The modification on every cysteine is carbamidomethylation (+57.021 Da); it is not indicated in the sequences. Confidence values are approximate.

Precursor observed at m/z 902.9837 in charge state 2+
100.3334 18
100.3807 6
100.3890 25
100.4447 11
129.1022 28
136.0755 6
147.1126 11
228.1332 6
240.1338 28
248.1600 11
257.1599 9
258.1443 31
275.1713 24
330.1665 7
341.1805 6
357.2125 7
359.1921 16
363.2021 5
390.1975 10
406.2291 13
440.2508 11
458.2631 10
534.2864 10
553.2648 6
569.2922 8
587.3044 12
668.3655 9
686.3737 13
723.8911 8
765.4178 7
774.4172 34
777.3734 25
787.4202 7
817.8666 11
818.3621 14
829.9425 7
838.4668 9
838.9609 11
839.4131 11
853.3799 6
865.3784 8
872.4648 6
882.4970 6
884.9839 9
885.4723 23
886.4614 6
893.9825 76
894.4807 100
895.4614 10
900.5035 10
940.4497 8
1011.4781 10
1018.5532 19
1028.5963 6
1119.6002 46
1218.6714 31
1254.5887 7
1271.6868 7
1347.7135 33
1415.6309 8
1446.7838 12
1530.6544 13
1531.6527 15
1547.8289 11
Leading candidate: EKTVEVTLKNEQGTTK
Reliability: almost certain
PTMs: none
Error: -2.7 ppm
Explained intensity: 70%
Bond coverage: 13 of 15
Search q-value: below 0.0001
Measured neutral mass: 1803.953 Da
Residues the ladder does not order: N10-E11, G13-T14
Peak labels: 129.1022 y1-H2O | 147.1126 y1 | 240.1338 b2-H2O | 248.1600 y2 | 258.1443 b2 | 330.1665 internal TVE | 341.1805 b3-H2O | 359.1921 b3 | 406.2291 y4 | 440.2508 b4-H2O | 458.2631 b4 | 534.2864 y5 | 569.2922 b5-H2O | 587.3044 b5 | 668.3655 b6-H2O | 686.3737 b6 | 723.8911 y13²⁺ | 765.4178 y14-H2O²⁺ | 774.4172 y14²⁺ | 777.3734 y7 | 787.4202 b7 | 829.9425 b15²⁺ | 838.4668 y15²⁺ | 838.9609 y15²⁺ 13C | 882.4970 b8-H2O | 893.9825 p-H2O²⁺ | 894.4807 p-NH3²⁺ | 900.5035 b8 | 1018.5532 y9 | 1028.5963 b9 | 1119.6002 y10 | 1218.6714 y11 | 1271.6868 b11 | 1347.7135 y12 | 1446.7838 y13 | 1547.8289 y14

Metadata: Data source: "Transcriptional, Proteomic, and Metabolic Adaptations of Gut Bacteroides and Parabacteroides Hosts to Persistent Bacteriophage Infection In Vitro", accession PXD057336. The proteins had been digested by trypsin. Instrument: Orbitrap Exploris 480, HCD.